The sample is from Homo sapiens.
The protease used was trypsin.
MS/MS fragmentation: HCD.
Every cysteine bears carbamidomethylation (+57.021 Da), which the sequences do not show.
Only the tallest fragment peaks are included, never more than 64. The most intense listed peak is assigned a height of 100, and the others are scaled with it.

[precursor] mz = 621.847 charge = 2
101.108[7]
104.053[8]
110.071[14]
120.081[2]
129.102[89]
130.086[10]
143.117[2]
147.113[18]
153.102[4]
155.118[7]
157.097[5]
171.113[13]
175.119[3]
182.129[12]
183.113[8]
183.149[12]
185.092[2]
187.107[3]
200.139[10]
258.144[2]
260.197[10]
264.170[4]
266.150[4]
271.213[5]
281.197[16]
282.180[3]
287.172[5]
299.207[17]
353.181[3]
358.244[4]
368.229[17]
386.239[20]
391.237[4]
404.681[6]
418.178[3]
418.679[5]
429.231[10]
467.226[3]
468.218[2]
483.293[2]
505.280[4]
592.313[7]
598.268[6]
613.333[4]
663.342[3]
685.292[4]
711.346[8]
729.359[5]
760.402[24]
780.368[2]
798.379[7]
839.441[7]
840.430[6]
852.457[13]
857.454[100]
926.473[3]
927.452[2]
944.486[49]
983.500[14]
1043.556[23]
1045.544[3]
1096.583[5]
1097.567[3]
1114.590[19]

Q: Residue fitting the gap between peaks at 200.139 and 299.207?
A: The gap amounts to 99.068; the matching residue is valine (V) at residue mass 99.068.

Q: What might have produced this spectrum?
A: KAVSPPASNMLK
Probability: 0.99

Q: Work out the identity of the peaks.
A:
* 147.113 = y1
* 260.197 = y2
* 391.237 = y3
* 505.280 = y4
* 592.313 = y5
* 663.342 = y6
* 760.402 = y7
* 857.454 = y8
* 429.231 = y8 2+
* 944.486 = y9
* 1043.556 = y10
* 1114.590 = y11
* 200.139 = b2
* 299.207 = b3
* 386.239 = b4
* 483.293 = b5
* 852.457 = b9
* 983.500 = b10
* 1096.583 = b11
* 129.102 = y1-H2O
* 130.086 = y1-NH3
* 839.441 = y8-H2O
* 840.430 = y8-NH3
* 926.473 = y9-H2O
* 927.452 = y9-NH3
* 1097.567 = y11-NH3
* 182.129 = b2-H2O
* 183.113 = b2-NH3
* 281.197 = b3-H2O
* 282.180 = b3-NH3
* 368.229 = b4-H2O
* 101.108 = a1
* 271.213 = a3
* 358.244 = a4
* 613.333 = precursor-NH3 2+
* 143.117 = int. AV-CO
* 157.097 = int. SP-CO
* 171.113 = int. AV
* 185.092 = int. SP
* 187.107 = int. VS
* 258.144 = int. AVS
* 266.150 = int. PPA
* 353.181 = int. SPPA
* 467.226 = int. PPASN
* 598.268 = int. PPASNM
* 104.053 = immonium M

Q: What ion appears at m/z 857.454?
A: m/z 857.454 is identified as y8, representing the last 8 residues (PPASNMLK), charge 1+.